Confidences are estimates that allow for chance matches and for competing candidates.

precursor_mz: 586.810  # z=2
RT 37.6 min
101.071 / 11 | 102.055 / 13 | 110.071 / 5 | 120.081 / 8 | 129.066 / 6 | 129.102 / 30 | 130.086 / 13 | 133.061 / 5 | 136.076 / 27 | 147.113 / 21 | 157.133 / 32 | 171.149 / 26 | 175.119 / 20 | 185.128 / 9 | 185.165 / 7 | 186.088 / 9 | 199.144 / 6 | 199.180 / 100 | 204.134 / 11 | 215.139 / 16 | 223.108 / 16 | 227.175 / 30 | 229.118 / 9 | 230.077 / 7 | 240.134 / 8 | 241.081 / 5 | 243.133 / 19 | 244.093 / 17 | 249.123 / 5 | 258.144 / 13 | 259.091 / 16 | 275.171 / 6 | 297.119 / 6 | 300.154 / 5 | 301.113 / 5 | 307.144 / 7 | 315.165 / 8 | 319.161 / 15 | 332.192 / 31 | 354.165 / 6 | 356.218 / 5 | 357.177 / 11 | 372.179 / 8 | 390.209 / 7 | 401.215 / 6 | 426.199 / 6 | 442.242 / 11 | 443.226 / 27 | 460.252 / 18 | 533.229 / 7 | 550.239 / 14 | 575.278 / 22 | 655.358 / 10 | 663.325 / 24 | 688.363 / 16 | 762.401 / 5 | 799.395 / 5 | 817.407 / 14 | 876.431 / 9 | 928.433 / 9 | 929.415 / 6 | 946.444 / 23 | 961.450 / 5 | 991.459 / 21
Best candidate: LLEELDQGQK
P(correct): 99%
Modifications: none | Monoisotopic mass: 1171.6085 Da | Share of listed intensity explained: 61% | Cleavages seen: 8 of 9 | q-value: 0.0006 | From protein: GEO06356p1 (Uev1A, Q9VRL1) | Position in protein: 17-26 | Precursor neutral mass: 1171.605 Da | Stretches of unproven order: none
Peak labels: immonium Q at 101.071, immonium E at 102.055, y(1)-H2O at 129.102, y(1)-NH3 at 130.086, y(1) at 147.113, internal QG at 186.088, a(2) at 199.180, internal LE-CO at 215.139, b(2) at 227.175, internal LD at 229.118, internal EE-H2O at 241.081, internal LE at 243.133, internal DQ at 244.093, y(2)-NH3 at 258.144, internal EE at 259.091, y(2) at 275.171, internal DQG at 301.113, y(3)-NH3 at 315.165, y(3) at 332.192, internal LEE-H2O at 354.165, b(3) at 356.218, internal LDQ at 357.177, internal LEE at 372.179, y(4)-H2O at 442.242, y(4)-NH3 at 443.226, y(4) at 460.252, y(5) at 575.278, y(6) at 688.363, y(7)-H2O at 799.395, y(7) at 817.407, y(8)-H2O at 928.433, y(8)-NH3 at 929.415, y(8) at 946.444

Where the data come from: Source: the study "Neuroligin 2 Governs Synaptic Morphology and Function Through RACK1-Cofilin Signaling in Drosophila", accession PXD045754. The sample was taken from Drosophila melanogaster. Sample details: extract: affinity pull-down. The peptides result from digestion with trypsin. Measured on Q Exactive (HCD).